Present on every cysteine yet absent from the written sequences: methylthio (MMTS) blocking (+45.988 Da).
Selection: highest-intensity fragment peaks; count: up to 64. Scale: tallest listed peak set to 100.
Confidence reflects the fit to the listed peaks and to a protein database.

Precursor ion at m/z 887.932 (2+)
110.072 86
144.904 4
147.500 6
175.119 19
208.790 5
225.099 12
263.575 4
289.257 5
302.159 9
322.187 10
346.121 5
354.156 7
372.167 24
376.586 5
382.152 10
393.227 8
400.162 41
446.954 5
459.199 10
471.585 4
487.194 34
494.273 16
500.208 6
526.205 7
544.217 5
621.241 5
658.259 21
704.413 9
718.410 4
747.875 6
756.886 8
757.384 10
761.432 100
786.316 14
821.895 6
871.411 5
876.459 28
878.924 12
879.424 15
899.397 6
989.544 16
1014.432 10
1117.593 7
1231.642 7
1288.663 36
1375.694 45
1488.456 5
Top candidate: [Formyl]-FSHSGNQLDGPITAFR
Conf.: very likely
Formula: C78H115N23O25 | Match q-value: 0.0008 | Protein's organism: Mus musculus | Residues the ladder does not order: F1-S2, P11-I12
Peak labels: 110.072 immonium H, 175.119 y_1, 225.099 int(SH), 322.187 y_2, 372.167 a_3, 382.152 b_3-H2O, 393.227 y_3, 400.162 b_3, 459.199 a_4, 487.194 b_4, 494.273 y_4, 526.205 b_5-H2O, 544.217 b_5, 658.259 b_6, 704.413 y_6, 747.875 y_14-H2O++, 756.886 y_14++, 757.384 y_14++ iso1, 761.432 y_7, 786.316 b_7, 871.411 a_8, 876.459 y_8, 878.924 precursor-H2O++, 879.424 precursor-NH3++, 899.397 b_8, 989.544 y_9, 1014.432 b_9, 1117.593 y_10, 1231.642 y_11, 1288.663 y_12, 1375.694 y_13

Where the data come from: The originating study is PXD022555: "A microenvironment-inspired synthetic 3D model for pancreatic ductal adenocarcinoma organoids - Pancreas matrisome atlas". The origin of the sample is Mus musculus. Sample details: strain: C57BL/6; material: pancreas; health: normal; extract: extracellular matrix proteins. Proteolytic enzyme: trypsin. The experiment used Q Exactive HF-X as its mass spectrometer.